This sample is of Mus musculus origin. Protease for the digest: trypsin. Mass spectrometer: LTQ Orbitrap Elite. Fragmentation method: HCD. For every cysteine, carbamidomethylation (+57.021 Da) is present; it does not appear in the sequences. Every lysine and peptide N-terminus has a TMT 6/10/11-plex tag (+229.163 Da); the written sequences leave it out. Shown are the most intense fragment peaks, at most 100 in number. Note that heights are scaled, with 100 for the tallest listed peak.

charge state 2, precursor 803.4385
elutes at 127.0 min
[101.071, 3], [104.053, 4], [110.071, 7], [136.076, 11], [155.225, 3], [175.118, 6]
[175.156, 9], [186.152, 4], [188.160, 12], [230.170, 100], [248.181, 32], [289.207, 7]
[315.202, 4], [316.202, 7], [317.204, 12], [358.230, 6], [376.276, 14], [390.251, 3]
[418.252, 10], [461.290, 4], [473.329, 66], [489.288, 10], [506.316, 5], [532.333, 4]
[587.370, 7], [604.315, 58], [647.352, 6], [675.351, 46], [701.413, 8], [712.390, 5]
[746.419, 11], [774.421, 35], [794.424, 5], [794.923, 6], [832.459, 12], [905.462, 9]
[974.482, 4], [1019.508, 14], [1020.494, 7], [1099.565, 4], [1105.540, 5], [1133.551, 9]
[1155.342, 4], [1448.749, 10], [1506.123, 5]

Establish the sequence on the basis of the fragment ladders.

For precursor m/z 803.4385 and charge 2+: neutral mass 1604.862 Da.

y series, read from the C-terminus, starting from water plus a proton (19.018):
y1 376.276: +357.258 = K(+229.16)
y2 473.329: +97.053 = P
y3 587.370: +114.041 = N
y4 701.413: +114.043 = N
y5 832.459: +131.046 = M
Delta (MH+ - last y): 773.41 = a stretch that the mass alone does not identify

b ions: N-terminus first, starting mass one proton (1.007):
b1 317.204: +316.197 = S with the terminal +229.16
b2 418.252: +101.048 = T
b3 489.288: +71.036 = A
b4 604.315: +115.027 = D
b5 675.351: +71.036 = A
b6 774.421: +99.070 = V
b7 905.462: +131.041 = M
b8 1019.508: +114.046 = N
b9 1133.551: +114.043 = N
Gap between the last b ion and the whole peptide (MH+, less water): 454.31 = a gap that fits K(+229.16) + P (order open)

Matched peptide: STADAVMNNPK. Calculated mass: 1604.860 Da.

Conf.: 0.99
Matched peaks: 104.053 [immonium M]; 230.170 [intact tag]; 289.207 [a1]; 317.204 [b1]; 376.276 [y1]; 390.251 [a2]; 418.252 [b2]; 461.290 [a3]; 473.329 [y2]; 489.288 [b3]; 587.370 [y3]; 604.315 [b4]; 675.351 [b5]; 701.413 [y4]; 774.421 [b6]; 794.424 [p-H2O(2+)]; 794.923 [p-NH3(2+)]; 832.459 [y5]; 905.462 [b7]; 1019.508 [b8]; 1099.565 [y8-H2O]; 1133.551 [b9]